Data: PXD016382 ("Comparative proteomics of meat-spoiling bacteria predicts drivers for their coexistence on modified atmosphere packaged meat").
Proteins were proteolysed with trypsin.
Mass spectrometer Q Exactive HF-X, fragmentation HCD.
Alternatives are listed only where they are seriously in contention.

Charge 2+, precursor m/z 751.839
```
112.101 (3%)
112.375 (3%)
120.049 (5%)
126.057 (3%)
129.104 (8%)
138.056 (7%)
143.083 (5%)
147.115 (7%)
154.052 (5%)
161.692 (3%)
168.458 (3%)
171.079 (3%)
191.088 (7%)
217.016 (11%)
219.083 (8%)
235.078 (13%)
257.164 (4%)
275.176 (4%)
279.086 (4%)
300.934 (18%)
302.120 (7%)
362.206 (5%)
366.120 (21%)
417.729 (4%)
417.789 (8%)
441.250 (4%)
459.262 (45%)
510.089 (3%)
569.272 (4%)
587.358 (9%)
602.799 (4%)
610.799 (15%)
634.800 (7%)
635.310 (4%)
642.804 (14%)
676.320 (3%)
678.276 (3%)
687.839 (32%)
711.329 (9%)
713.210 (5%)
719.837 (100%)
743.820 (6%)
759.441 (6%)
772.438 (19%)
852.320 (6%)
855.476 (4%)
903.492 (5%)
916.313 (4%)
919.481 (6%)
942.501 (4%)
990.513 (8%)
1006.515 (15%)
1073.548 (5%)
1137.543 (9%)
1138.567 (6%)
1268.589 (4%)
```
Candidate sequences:
1. SM(+15.99)MMSM(+15.99)GQKPSQK 0.75
2. SM(+15.99)MM(+15.99)SMGQKPSQK 0.20
What each peak is for the first candidate:
- 719.837: precursor-CH4SO²⁺
- 459.262: y4
- 366.120: b3
- 772.438: y7
- 1006.515: y9
- 235.078: b2
- 1137.543: y10
- 587.358: y5
- 129.104: y1-H2O
- 302.120: b3-CH4SO
- 147.115: y1
- 634.800: y11²⁺
- 919.481: y8
- 852.320: b8-CH4SO
- 362.206: y3
- 1073.548: y10-CH4SO
- 713.210: b6-H2O
- 569.272: y10²⁺
- 441.250: y4-H2O
- 855.476: y8-CH4SO
- 916.313: b8
- 1268.589: y11
- 275.176: y2
- 257.164: y2-H2O
- 602.799: y11-CH4SO²⁺
- 171.079: b2-CH4SO